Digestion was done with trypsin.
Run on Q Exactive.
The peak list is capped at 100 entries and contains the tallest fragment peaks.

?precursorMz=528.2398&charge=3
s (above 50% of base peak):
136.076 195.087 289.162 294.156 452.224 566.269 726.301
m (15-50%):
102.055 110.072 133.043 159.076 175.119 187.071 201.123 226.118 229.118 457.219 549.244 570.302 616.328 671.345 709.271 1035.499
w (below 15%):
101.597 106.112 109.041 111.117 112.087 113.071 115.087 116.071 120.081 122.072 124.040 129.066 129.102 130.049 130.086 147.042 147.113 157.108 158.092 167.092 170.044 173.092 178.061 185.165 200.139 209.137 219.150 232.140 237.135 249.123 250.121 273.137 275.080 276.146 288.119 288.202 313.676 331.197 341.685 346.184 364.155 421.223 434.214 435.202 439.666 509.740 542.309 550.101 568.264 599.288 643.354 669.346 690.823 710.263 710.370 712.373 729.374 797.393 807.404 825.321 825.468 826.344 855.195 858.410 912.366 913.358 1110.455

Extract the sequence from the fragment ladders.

Converting the precursor at m/z 528.2398 (3+) to neutral mass gives 1581.698 Da.

y ladder, starting at 19.018 for water plus a proton, read from the C-terminus:
y1 175.119: +156.101 = R
y2 232.140: +57.021 = G
y3 289.162: +57.022 = G
y4 452.224: +163.062 = Y
y5 566.269: +114.045 = N
y6 726.301: +160.032 = C(+57.02)
y 912.366: +186.065 = a mass that would fit W, or A + D, or E + G
Delta (MH+ - last y): 670.34 = a gap that this step does not resolve

b-ion ladder, read starting at the N-terminus, from a single proton (1.007):
b2 195.087: +194.080 = a mass that would fit G + H
b3 294.156: +99.069 = V
b4 457.219: +163.063 = Y
b5 570.302: +113.083 = L/I
b6 671.345: +101.043 = T

Sequence with mass gaps: [194.080 Da]VYLT[186.065 Da]C[Carbamidomethyl]NYGGR. I and L are not distinguished.

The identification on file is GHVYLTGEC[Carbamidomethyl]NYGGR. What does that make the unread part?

- GH: calculated 194.080, observed 194.080
- GE: calculated 186.064, observed 186.065
Its calculated mass is 1581.699 Da, and the precursor gives 1581.698.

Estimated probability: 99%
Fragment assignments: Imm-E (102.055), Imm-H (110.072), Imm-R-NH3 (112.087), Imm-C(cam) (133.043), Imm-Y (136.076), y1-H2O (157.108), y1-NH3 (158.092), int TG (159.076), a2 (167.092), y1 (175.119), int GE (187.071), b2 (195.087), int HV-CO (209.137), y2 (232.140), int HV (237.135), int C[Carbamidomethyl]N (275.080), b3-H2O (276.146), int TGE (288.119), y3 (289.162), b3 (294.156), y4-H2O (434.214), y4-NH3 (435.202), y4 (452.224), b4 (457.219), a5 (542.309), y5-NH3 (549.244), y5 (566.269), b5 (570.302), a6 (643.354), b6 (671.345), y6-NH3 (709.271), y6 (726.301), y8 (912.366)